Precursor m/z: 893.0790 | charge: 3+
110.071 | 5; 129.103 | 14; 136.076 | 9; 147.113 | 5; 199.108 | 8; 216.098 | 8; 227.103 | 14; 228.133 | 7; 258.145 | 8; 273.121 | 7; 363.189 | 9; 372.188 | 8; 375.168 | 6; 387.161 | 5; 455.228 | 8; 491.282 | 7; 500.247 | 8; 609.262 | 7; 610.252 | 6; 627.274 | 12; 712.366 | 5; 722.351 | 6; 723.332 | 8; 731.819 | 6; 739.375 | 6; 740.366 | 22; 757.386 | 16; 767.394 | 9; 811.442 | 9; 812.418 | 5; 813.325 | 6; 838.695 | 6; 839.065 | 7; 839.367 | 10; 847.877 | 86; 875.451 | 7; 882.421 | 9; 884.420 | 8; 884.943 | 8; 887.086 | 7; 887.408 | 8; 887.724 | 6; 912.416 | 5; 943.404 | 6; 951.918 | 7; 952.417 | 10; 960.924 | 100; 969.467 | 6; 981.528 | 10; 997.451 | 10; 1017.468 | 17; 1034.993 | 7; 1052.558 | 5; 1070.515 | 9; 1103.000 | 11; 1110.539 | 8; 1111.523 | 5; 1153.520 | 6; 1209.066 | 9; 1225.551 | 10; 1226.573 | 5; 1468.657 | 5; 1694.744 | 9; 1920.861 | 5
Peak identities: y1 +K (147.113), y3 +SE (363.189), y4 +K (491.282), y6 +FE (767.394), y7 +D (882.421), y8 +D (997.451), y9 +L (1110.539), y10 +D (1225.551), y12 +NE (1468.657), y14 +PE (1694.744), y14++ (847.877), y16 +PE (1920.861), y16++ (960.924), y17++ +I (1017.468), y19++ +GN (1103.000), y20++ +T (1153.520), b3 +SGL (258.145), b4 +N (372.188), b8 (757.386), y1-H2O (129.103), y14-NH3++ (839.367), y16-H2O++ (951.918), y16-NH3++ (952.417), b5-H2O (455.228), b7-NH3 (627.274), b8-H2O (739.375), b8-NH3 (740.366), precursor-H2O+++ (887.086), precursor-NH3+++ (887.408), int. PE-CO (199.108), int. NT (216.098), int. PE (227.103), int. LN (228.133), int. NTG (273.121), int. NTGN (387.161)
Top hit: SGLNTGNIPEPENEDLDDFEKSEK
Conf.: near certain
Runners-up: none found
Molecular formula: C112H173N29O47 | Theoretical neutral mass: 2676.2039 Da | Backbone bonds with an ion: 15 of 23 | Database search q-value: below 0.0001 | Species: Methanococcus maripaludis | Precursor neutral mass: 2676.215 Da

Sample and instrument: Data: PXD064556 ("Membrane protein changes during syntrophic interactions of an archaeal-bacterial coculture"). Species in the dataset: Nitratidesulfovibrio vulgaris str. Hildenborough and Methanococcus maripaludis S2. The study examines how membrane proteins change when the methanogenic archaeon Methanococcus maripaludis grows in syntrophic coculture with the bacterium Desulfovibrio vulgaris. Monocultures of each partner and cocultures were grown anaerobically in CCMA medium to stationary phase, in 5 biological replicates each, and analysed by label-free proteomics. Recorded for this sample: treatment: monoculture; material: whole cells; medium: CCMA medium, anaerobic, 37 °C; time: stationary phase. The sample was digested using trypsin. Spectra were recorded on Orbitrap Exploris 480 using HCD fragmentation.